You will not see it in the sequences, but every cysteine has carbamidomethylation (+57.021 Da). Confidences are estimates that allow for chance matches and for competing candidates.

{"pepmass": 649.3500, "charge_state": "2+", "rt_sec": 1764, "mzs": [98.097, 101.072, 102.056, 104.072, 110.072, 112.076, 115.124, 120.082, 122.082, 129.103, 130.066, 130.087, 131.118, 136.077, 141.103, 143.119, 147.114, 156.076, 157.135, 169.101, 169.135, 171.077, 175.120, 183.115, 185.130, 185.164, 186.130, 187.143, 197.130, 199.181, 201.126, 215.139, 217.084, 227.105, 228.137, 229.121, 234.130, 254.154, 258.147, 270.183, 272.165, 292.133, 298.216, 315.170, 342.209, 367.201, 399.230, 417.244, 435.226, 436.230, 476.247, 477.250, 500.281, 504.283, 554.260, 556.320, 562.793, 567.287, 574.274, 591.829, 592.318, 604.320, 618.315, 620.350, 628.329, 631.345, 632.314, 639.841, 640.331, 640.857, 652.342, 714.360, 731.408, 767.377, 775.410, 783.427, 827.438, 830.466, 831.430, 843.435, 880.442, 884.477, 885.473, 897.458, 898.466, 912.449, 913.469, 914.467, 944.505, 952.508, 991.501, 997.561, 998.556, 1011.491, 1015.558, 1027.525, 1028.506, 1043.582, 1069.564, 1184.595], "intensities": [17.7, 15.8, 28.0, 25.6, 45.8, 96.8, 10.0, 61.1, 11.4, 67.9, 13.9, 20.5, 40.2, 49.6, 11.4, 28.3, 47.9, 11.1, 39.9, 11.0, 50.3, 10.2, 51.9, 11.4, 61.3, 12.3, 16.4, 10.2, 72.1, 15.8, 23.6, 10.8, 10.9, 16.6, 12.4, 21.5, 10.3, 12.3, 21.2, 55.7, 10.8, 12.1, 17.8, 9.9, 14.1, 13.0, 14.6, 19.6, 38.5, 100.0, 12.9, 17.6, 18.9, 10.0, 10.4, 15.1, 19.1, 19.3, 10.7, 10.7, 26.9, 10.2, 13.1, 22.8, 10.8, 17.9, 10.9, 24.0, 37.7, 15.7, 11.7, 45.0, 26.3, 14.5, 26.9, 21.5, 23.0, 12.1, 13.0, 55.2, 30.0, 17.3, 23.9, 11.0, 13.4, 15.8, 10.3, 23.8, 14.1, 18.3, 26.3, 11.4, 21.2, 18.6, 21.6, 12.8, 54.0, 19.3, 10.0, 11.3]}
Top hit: LK[+27.9949]NSLFEYQK (85%)
PTMs: formylation on K2; Backbone bonds with an ion: 7 of 9; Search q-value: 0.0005; From protein: Fibrinogen alpha chain (FGA, P02671); Position in protein: 88-97
Explained peaks: 129.103 (y1-H2O); 120.082 (imm(F)); 270.183 (b2); 843.435 (b7-NH3); 1028.506 (y8); 136.077 (imm(Y)); 147.114 (y1); 714.360 (y5); 640.331 (prec-H2O++); 102.056 (imm(E)); 731.408 (b6); 914.467 (y7); 827.438 (y6); 258.147 (y2-NH3); 130.087 (y1-NH3); 567.287 (y4); 1011.491 (y8-NH3); 101.072 (imm(Q)); 367.201 (b3-NH3); 1184.595 (y9); 897.458 (y7-NH3); 315.170 (int(NSL))

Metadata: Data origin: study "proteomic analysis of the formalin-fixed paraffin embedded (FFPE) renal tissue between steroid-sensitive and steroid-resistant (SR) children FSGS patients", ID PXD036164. Species sampled: Homo sapiens. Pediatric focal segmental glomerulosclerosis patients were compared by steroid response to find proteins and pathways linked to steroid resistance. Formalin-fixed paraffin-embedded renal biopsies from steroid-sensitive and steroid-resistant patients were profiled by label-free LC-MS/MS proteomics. Experimental condition: material: kidney biopsy, formalin-fixed paraffin-embedded; clinical group: focal segmental glomerulosclerosis (children). The enzyme used for digestion was trypsin. Spectra were recorded on Q Exactive HF using HCD fragmentation.